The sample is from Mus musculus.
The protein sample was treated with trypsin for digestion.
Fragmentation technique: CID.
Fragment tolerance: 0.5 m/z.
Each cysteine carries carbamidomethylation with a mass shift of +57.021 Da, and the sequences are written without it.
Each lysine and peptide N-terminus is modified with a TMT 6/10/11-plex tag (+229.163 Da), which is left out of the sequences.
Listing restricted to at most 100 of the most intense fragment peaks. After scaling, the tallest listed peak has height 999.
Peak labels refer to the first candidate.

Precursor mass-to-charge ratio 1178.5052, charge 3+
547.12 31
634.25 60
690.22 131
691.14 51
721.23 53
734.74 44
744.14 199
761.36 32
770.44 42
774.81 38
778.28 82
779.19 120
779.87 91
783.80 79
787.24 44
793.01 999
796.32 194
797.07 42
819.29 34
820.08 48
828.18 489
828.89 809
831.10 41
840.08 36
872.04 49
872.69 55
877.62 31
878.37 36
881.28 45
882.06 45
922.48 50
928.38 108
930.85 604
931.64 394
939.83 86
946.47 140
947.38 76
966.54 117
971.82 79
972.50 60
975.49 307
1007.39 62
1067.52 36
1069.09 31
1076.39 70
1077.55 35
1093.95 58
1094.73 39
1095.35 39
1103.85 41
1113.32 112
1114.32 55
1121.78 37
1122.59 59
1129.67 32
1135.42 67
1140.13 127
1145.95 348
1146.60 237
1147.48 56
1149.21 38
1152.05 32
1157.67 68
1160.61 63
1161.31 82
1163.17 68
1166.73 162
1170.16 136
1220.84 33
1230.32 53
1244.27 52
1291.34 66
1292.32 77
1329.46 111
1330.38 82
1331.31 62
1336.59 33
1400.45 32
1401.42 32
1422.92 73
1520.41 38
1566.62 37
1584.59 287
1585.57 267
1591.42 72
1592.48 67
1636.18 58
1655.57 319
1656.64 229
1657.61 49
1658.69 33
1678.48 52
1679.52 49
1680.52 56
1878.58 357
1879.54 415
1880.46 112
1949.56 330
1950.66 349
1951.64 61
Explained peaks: {"y5": 547.12, "y6": 634.25, "b5": 690.22, "b5 isotope": 691.14, "y7": 721.23, "y15++ or y16-H3PO4++": 744.14, "y8": 778.28, "y17-H3PO4++": 779.19, "b6": 787.24, "y16++": 793.01, "b15++": 796.32, "y17++": 828.18, "y19++ or y10-H2O": 928.38, "b18-H2O++": 930.85, "b18++": 939.83, "y10": 946.47, "b19-H2O++": 966.54, "y20++": 971.82, "b19++": 975.49, "y21++": 1007.39, "b21++": 1067.52, "b8": 1076.39, "b8 isotope": 1077.55, "y11-H2O": 1095.35, "y11": 1113.32, "y11 isotope": 1114.32, "p-H3PO4+++": 1145.95, "b23++": 1146.60, "y25++": 1157.67, "b11": 1291.34, "y13": 1329.46, "y14": 1400.45, "b14": 1520.41, "y16-H2O": 1566.62, "y16": 1584.59, "y16 isotope": 1585.57, "b15": 1591.42, "b15 isotope": 1592.48, "y17": 1655.57, "y17 isotope": 1656.64, "b16": 1678.48, "b16 isotope": 1679.52, "b18": 1878.58, "b18 isotope": 1879.54, "b19": 1949.56, "b19 isotope": 1950.66}
Proposed peptide: GEGGCPCESGAGGDASTVAPSASES[Phospho]PAGSSSTLAR [0.98]
Modified residues: phosphorylation on S25
Precursor error: +0.4 ppm
Bonds covered: 19 of 34
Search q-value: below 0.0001
Source protein: Transmembrane protein 132A (Tmem132a, Q922P8)
Residues: 914-948
Taxon: Mus musculus
Order not fixed by the main ion series: G1-C5, C7-E8, S9-G10, G12-D14, T17-V18, P20-S21, P26-A27, S31-R35